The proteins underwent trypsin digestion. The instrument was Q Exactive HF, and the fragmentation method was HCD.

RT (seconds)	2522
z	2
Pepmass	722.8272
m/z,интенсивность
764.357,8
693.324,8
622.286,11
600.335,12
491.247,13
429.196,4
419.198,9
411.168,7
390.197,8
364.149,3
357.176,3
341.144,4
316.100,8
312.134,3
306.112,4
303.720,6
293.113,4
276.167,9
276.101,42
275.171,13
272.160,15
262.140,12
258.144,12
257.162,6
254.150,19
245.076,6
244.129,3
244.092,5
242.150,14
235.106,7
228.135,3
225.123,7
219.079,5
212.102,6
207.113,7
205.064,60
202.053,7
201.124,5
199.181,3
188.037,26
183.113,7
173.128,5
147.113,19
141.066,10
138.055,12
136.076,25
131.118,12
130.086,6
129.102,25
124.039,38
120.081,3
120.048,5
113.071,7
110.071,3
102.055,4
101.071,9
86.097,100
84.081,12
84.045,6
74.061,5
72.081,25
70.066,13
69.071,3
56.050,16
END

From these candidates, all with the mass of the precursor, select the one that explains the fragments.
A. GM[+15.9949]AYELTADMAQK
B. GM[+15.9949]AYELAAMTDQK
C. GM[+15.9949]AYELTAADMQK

B = GM[+15.9949]AYELAAMTDQK. The b and y ions that match come to 5 for A, 9 for B and 5 for C.

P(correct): 99%
Marked peaks: 147.113 -> y1, 275.171 -> y2, 390.197 -> y3, 491.247 -> y4, 622.286 -> y5, 693.324 -> y6, 764.357 -> y7, 205.064 -> b2, 276.101 -> b3, 129.102 -> y1-H2O, 130.086 -> y1-NH3, 257.162 -> y2-H2O, 258.144 -> y2-NH3, 141.066 -> b2-CH4SO, 212.102 -> b3-CH4SO, 207.113 -> internal-AY-CO, 219.079 -> internal-M[+15.9949]A, 235.106 -> internal-AY, 244.092 -> internal-DQ, 293.113 -> internal-YE, 364.149 -> internal-AYE, 74.061 -> imm. T, 84.045 -> imm. E-H2O, 84.081 -> imm. K-NH3, 86.097 -> imm. L/I, 101.071 -> imm. Q, 102.055 -> imm. E, 136.076 -> imm. Y